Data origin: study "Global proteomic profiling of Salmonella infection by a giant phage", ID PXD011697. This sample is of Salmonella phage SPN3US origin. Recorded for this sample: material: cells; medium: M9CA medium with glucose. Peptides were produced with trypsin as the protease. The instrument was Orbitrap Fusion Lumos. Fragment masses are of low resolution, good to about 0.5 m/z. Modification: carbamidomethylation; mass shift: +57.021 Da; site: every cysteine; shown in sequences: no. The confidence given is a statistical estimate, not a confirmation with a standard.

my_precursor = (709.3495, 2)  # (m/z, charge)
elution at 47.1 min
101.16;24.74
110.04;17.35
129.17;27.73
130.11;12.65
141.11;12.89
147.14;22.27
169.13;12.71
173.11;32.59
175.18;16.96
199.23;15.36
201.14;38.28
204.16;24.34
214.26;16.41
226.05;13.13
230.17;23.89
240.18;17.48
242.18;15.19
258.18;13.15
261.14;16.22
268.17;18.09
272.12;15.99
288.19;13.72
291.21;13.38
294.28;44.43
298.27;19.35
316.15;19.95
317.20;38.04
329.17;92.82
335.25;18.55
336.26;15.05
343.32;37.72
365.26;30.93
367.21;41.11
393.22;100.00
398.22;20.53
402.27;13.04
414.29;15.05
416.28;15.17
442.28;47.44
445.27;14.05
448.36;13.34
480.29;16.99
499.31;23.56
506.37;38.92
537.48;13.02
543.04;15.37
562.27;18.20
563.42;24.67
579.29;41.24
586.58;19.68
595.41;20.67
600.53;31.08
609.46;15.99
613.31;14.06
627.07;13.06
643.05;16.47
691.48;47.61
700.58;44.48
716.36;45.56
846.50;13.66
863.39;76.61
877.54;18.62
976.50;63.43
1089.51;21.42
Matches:
  AEQIIFHCQSGK (prob. 99%)
Modified residues: only the fixed ones
Molecular formula: C61H96N18O19S
Precursor mass error: +1.7 ppm
Share of listed intensity explained: 40%
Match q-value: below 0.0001
Order taken from the database: A1-E2, C8-Q9
Fragment assignments: {"immonium H": 110.04, "y1-H2O": 129.17, "y1": 147.14, "a2": 173.11, "b2": 201.14, "y2": 204.16, "y3": 291.21, "b3": 329.17, "y4-NH3": 402.27, "a4": 414.29, "b4": 442.28, "y5-NH3": 562.27, "y5": 579.29, "y10²⁺": 609.46, "prec-H2O²⁺": 700.58, "y6": 716.36, "y7": 863.39, "y8": 976.50, "y9": 1089.51}